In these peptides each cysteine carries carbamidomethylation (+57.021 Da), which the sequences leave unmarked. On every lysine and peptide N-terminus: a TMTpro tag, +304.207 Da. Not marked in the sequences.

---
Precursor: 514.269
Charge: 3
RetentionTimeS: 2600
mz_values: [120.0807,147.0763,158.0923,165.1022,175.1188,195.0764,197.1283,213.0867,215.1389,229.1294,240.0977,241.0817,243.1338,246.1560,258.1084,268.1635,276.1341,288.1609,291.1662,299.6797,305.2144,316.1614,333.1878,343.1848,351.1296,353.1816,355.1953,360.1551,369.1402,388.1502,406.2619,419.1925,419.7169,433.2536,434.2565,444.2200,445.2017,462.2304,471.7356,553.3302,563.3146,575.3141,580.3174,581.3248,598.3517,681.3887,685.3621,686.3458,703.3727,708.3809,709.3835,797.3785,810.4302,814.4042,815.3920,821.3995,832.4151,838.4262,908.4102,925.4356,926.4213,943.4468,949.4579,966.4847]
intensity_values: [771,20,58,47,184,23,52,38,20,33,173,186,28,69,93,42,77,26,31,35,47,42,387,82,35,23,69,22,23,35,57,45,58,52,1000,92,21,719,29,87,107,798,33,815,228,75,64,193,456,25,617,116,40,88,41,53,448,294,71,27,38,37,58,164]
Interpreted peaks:
175.1188: y1 +R
246.1560: y2 +A
333.1878: y3 +S
462.2304: y4 +E
575.3141: y5 +L
288.1609: y5^2
703.3727: y6 +Q
832.4151: y7 +E
434.2565: b1 +E
581.3248: b2 +F
709.3835: b3 +Q
838.4262: b4 +E
966.4847: b5 +Q
158.0923: y1-NH3
229.1294: y2-NH3
316.1614: y3-NH3
444.2200: y4-H2O
445.2017: y4-NH3
685.3621: y6-H2O
686.3458: y6-NH3
343.1848: y6-H2O^2
814.4042: y7-H2O
815.3920: y7-NH3
943.4468: y8-NH3
471.7356: y8-H2O^2
563.3146: b2-H2O
821.3995: b4-NH3
949.4579: b5-NH3
406.2619: a1
553.3302: a2
681.3887: a3
810.4302: a4
215.1389: internal LE-CO
240.0977: internal QE-H2O
243.1338: internal LE
258.1084: internal QE
276.1341: internal FQ
120.0807: imm F
305.2144: whole tag
Sequence: EFQEQLESAR
Conf.: near certain
Formula: C60[13C]7H106N16[15N]2O23
Monoisotopic mass: 1539.7854 Da
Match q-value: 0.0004
Source protein: Methylcrotonoyl-CoA carboxylase subunit alpha, mitochondrial (Mccc1, Q99MR8)
Organism: Mus musculus

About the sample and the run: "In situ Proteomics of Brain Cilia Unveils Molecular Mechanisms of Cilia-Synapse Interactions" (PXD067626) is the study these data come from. The specimen is from Mus musculus. Conditions of this sample: extract: streptavidin-enriched biotinylated proteins; fraction: fraction 2. Protein cleavage by trypsin. The data were collected using HCD fragmentation.